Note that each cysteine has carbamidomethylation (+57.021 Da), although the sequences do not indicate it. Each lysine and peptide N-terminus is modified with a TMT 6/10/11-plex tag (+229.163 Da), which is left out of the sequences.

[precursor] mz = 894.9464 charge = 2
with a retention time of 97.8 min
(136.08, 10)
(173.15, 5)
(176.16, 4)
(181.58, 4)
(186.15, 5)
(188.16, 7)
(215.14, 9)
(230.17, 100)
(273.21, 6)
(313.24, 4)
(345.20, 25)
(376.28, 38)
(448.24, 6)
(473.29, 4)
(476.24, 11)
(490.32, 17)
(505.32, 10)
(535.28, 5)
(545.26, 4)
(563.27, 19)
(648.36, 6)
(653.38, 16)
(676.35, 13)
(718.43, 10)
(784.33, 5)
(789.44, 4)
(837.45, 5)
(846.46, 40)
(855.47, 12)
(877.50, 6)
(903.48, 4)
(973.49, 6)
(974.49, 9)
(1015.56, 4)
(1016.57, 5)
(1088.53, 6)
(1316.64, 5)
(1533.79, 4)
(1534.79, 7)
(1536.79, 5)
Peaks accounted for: 230.17: intact tag; 376.28: y1; 345.20: b1; 563.27: b3; 676.35: b4; 476.24: b2; 718.43: y4; 505.32: y2; 648.36: a4; 448.24: a2; 973.49: b7-H3PO4; 535.28: a3; 789.44: b5; 1015.56: y7-H3PO4; 545.26: b3-H2O
Possible peptides:
1. DMSLIS[Phospho]DNVEK (confidence 0.99)
Modified residues: phosphorylation on S6
Chemical formula: C67[13C]8H128N15[15N]2O28PS
Calculated monoisotopic mass: 1787.8782 Da
Explained intensity: 56%
Cleavages seen: 8 of 10
Protein match: Dual 3',5'-cyclic-AMP and -GMP phosphodiesterase beta (PDEbeta, Q8I6Z7)
Position in protein: 85-95
Organism: Plasmodium falciparum
Neutral mass: 1787.878 Da

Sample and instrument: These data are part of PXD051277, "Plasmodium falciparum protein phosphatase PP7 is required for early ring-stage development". Origin (species): Plasmodium falciparum 3D7. Experimental condition: strain: 3D7 DiCre PP7-HA:loxP; material: schizonts (saponin-lysed parasite pellet); medium: RPMI 1640 with Albumax II in human erythrocytes; extract: SMOAC phosphopeptide enrichment, basic reversed-phase fractionation; tmt channels: vehicle (DMSO) vs rapamycin-induced PP7 disruption, 5 each; fraction: fraction 4. Enzymatic digestion was performed using trypsin. MS/MS on Orbitrap Eclipse, fragmentation by HCD.